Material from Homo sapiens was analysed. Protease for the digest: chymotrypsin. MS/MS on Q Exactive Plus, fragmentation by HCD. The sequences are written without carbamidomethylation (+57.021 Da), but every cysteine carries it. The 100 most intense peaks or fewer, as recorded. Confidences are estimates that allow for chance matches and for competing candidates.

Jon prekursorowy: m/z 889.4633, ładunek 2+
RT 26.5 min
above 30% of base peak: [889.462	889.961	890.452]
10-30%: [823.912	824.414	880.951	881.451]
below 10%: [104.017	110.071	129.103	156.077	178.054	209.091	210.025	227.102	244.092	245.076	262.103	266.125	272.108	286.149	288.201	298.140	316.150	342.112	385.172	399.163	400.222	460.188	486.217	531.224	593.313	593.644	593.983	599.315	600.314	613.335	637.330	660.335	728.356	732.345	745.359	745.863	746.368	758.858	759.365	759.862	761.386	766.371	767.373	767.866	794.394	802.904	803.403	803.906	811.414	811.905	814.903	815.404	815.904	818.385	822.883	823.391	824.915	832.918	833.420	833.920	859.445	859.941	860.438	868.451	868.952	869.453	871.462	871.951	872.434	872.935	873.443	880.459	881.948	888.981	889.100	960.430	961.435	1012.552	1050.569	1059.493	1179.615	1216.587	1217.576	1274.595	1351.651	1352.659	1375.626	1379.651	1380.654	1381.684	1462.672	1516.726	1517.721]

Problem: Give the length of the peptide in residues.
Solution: 14 residues long.

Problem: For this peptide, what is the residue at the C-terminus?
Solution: The residue is leucine or isoleucine (L/I).

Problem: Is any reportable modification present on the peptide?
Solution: None.

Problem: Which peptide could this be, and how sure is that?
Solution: RELAEEKREGYERL, 99%

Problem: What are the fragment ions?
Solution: b2 286.15, y2 288.20, y3-NH3 400.22, b5 599.32, b5 isotope 600.31, y5 637.33, b6 728.36, b12^2+ 745.86, b12^2+ isotope 746.37, y6 766.37, y13-NH3^2+ 802.90, y13-NH3^2+ isotope 803.40, y13-NH3^2+ 2nd isotope 803.91, y13^2+ 811.41, b13-H2O^2+ 814.90, b13-NH3^2+ 815.40, b13-NH3^2+ isotope 815.90, b13^2+ 823.91, b13^2+ isotope 824.41, b13^2+ 2nd isotope 824.92, parent-H2O^2+ 880.46, parent-NH3^2+ 880.95, parent-NH3^2+ isotope 881.45, parent-NH3^2+ 2nd isotope 881.95, parent^2+ 889.46, parent^2+ isotope 889.96, b8 1012.55, y8 1050.57, y9 1179.62

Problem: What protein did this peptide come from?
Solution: Ferritin light chain (FTL, P02792), residues 53 to 66.

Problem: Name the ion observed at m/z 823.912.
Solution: At m/z 823.912 the ion is b13^2+, which denotes the first 13 residues (RELAEEKREGYER), charge 2+.

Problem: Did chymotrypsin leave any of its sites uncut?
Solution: The chain stayed uncut after L3 and Y11, which makes 2.

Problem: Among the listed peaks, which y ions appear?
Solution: y2, y5, y6, y8, y9 and y13.